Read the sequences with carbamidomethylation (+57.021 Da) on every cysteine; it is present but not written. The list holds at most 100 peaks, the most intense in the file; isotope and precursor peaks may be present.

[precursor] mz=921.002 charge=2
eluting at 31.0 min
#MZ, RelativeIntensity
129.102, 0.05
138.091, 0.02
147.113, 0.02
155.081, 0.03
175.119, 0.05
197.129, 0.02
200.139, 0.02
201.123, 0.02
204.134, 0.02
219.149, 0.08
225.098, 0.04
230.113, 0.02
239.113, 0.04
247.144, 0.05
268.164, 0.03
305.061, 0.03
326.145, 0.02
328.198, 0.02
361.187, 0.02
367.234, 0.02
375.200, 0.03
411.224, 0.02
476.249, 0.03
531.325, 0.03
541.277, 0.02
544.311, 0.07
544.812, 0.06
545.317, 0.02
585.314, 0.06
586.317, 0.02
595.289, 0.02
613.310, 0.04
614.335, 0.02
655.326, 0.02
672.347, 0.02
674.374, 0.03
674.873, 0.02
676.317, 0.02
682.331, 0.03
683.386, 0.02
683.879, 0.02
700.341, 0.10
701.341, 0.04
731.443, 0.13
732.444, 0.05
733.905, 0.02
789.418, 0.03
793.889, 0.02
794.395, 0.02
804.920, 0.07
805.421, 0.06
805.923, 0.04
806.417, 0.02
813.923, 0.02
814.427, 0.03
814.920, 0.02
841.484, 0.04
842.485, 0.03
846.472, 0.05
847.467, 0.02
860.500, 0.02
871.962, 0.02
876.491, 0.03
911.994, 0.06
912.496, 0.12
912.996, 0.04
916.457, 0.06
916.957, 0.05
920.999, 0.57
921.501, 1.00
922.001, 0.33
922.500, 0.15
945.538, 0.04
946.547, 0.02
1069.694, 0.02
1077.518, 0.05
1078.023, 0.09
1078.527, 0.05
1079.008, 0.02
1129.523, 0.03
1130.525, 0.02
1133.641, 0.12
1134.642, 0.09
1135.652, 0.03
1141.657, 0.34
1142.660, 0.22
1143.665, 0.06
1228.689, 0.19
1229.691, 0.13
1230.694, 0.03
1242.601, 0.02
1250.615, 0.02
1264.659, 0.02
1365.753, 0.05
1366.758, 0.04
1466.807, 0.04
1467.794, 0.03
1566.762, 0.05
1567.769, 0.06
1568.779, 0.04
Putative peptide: VFQTHSPVVDSISVK[Acetyl]R 90%
Elemental formula: C82H133N23O25 | Bonds covered: 10 of 15 | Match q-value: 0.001 | Residues whose order the peaks leave open: V1-F2, P7-V8, S11-I12, S13-K15
Identified fragments:
175.12 y1
197.13 int(PV)
201.12 int(SI)
219.15 a2
225.10 int(HS)
230.11 int(QT)
239.11 int(TH)
247.14 b2
326.15 int(THS)
328.20 y2-17
375.20 b3
411.22 int(PVVD)
476.25 b4
531.33 y4
585.31 a5
586.32 a5 M+1
595.29 b5-18
613.31 b5
672.35 a6
674.37 y12-18^2
674.87 y12-18^2 M+1
682.33 b6-18
683.39 y12^2
700.34 b6
701.34 b6 M+1
731.44 y6
732.44 y6 M+1
733.91 y13^2
789.42 y14-17^2
846.47 y7
911.99 precursor-18^2
912.50 precursor-17^2
913.00 precursor-17^2 M+1
921.00 precursor^2
921.50 precursor^2 M+1
922.00 precursor^2 M+2
922.50 precursor^2 M+3
945.54 y8
946.55 y8 M+1
1141.66 y10
1142.66 y10 M+1
1143.67 y10 M+2
1228.69 y11
1229.69 y11 M+1
1230.69 y11 M+2
1365.75 y12
1366.76 y12 M+1
1466.81 y13

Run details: Sample details: method: data-dependent acquisition. Proteins were cut into peptides with trypsin. Fragmentation was done with HCD.